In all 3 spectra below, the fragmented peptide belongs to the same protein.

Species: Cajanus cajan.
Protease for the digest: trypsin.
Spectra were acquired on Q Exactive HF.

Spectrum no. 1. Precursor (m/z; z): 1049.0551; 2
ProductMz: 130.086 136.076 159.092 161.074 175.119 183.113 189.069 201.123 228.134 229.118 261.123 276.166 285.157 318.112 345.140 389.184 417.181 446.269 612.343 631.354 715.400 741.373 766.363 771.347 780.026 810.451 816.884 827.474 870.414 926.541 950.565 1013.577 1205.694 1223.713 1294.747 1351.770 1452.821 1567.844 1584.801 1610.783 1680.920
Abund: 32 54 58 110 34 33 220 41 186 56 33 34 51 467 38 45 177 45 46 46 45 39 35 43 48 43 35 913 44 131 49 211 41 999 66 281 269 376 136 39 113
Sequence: GMEVIDTGAPLSVPVGGATLGR, near certain, 99%
Peak assignments: 1223.713 = y13+, 827.474 = y9+, 318.112 = b3+, 1567.844 = y17+, 1351.770 = y15+, 1452.821 = y16+, 189.069 = b2+, 1013.577 = y11+, 417.181 = b4+, 926.541 = y10+, 1680.920 = y18+, 161.074 = a2+, 1294.747 = y14+, 229.118 = internal EV, 285.157 = internal VGGA, 631.354 = y7+, 389.184 = a4+, 446.269 = y4+, 810.451 = y9-NH3+, 1205.694 = y13-H2O+, 201.123 = internal LS, 345.140 = internal DTGA, 175.119 = y1+, 183.113 = internal LS-H2O

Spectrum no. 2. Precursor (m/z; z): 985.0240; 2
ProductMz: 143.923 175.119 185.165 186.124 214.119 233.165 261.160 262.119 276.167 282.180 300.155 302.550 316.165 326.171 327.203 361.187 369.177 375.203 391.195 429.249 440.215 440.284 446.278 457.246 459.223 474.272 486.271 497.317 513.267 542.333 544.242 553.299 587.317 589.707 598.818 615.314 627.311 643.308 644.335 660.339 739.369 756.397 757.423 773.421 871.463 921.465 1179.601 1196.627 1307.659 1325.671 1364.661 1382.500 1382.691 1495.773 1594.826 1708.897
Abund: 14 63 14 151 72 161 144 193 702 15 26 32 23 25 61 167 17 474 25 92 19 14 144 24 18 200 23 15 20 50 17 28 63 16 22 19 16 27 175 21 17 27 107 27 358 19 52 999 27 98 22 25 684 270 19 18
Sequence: IFNVLGEPIDNLGPVDTR, near certain, 99%
Peak assignments: 1196.627 = y11+, 276.167 = y2+, 1382.691 = y13+, 375.203 = b3+, 871.463 = y8+, 1495.773 = y14+, 474.272 = b4+, 262.119 = internal FN, 644.335 = y6+, 361.187 = internal FNV, 233.165 = a2+, 186.124 = internal NV-CO, 261.160 = b2+, 446.278 = a4+, 757.423 = y7+, 1325.671 = y12+, 214.119 = internal NV, 175.119 = y1+, 587.317 = y5+, 327.203 = internal NVL, 1179.601 = y11-NH3+, 553.299 = internal PIDNL, 773.421 = b7+, 1307.659 = y12-H2O+, 756.397 = b7-NH3+, 300.155 = internal LGE, 391.195 = y3+, 326.171 = internal PID, 457.246 = b4-NH3+, 598.818 = y11++, 440.215 = internal PIDN, 1708.897 = y16+, 369.177 = internal GPVD, 627.311 = y6-NH3+

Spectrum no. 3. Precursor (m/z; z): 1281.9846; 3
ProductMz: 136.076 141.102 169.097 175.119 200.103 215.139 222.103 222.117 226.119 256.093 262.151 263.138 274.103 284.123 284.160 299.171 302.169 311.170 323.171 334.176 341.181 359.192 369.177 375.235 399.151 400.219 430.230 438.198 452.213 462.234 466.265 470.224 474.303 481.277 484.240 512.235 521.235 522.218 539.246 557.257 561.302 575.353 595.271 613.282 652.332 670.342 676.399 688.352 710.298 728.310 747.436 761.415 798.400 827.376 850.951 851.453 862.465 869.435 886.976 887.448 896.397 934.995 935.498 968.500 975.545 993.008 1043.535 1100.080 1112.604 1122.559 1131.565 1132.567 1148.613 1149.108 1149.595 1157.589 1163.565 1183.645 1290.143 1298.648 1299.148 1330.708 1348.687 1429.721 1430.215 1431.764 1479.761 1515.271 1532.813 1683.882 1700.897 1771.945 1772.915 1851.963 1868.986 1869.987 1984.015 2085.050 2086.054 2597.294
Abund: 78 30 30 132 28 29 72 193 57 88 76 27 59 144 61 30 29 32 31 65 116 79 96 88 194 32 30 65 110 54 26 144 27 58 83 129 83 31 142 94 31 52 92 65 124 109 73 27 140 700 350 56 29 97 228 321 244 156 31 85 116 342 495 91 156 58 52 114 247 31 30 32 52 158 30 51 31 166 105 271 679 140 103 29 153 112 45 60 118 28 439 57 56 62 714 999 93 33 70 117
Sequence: EGSITSIQAVYVPADDLTDPAPATTFAHLDATTVLSR, near certain, 99%
Peak assignments: 1869.987 = y18+ M+1, 1868.986 = y18+, 1299.148 = y25++ M+1, 935.498 = y18++ M+1, 1700.897 = y16+, 747.436 = y7+, 934.995 = y18++, 851.453 = y16++ M+1, 1298.648 = y25++, 1112.604 = y10+, 862.465 = y8+, 850.951 = y16++, 399.151 = internal PADD, 1183.645 = y11+, 975.545 = y9+, 869.435 = b9-H2O+, 284.123 = internal PAD, 470.224 = b5-H2O+, 1330.708 = y12+, 175.119 = y1+, 512.235 = internal PADDL, 1532.813 = y14+, 341.181 = internal APAT, 1431.764 = y13+, 670.342 = b7-H2O+, 1290.143 = y25-NH3++, 369.177 = b4-H2O+, 557.257 = b6-H2O+, 1984.015 = y19+, 968.500 = b10-H2O+, 256.093 = b3-H2O+, 375.235 = y3+, 887.448 = b9+, 359.192 = internal GSIT, 136.076 = imm. Y, 262.151 = y2+, 676.399 = y6+, 2086.054 = y20+ M+1, 613.282 = internal PADDLT, 334.176 = internal AVY, 1851.963 = y18-NH3+, 284.160 = internal SIT-H2O, 274.103 = b3+, 1771.945 = y17+, 462.234 = internal QAVY, 575.353 = y5+, 2085.050 = y20+, 1132.567 = b11-H2O+ M+1, 400.219 = internal SIQA, 1131.565 = b11-H2O+, 141.102 = internal PA-CO, 169.097 = internal PA, 430.230 = internal TSIQ, 299.171 = internal QAV, 215.139 = internal IT, 798.400 = b8-H2O+, 1429.721 = y27++, 302.169 = internal SIT, 1683.882 = y16-NH3+, 200.103 = internal QA, 474.303 = y4+, 688.352 = b7+, 263.138 = internal VY

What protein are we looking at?
ATP synthase subunit beta, chloroplastic (atpB, A0A1D8DBZ8).

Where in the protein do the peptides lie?
GMEVIDTGAPLSVPVGGATLGR (88-109), IFNVLGEPIDNLGPVDTR (110-127), EGSITSIQAVYVPADDLTDPAPATTFAHLDATTVLSR (318-354).

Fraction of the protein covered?
Coverage by residue: 77 of 498 (15%).